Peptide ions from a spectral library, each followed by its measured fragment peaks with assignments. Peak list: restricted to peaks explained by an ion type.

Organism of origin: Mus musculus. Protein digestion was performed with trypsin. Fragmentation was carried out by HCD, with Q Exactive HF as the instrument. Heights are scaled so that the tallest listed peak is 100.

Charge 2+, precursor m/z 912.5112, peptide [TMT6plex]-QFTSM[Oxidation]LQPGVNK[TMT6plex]
[230.1702 100] intact tag
[743.4608 61] y5
[358.2283 36] b1
[490.3182 22] y2
[376.2747 22] y1
[776.4146 21] b5-CH4SO
[330.2336 20] a1
[505.2963 18] b2
[606.3448 15] b3
[693.3760 13] b4
[1017.5549 12] b7-CH4SO
[477.3025 11] a2
[889.4971 9] b6-CH4SO
[840.4114 4] b5
[120.0810 4] imm. F
[578.3491 4] a3
[473.2909 4] y2-NH3
[854.4922 3] y6-NH3
Confidence: 0.99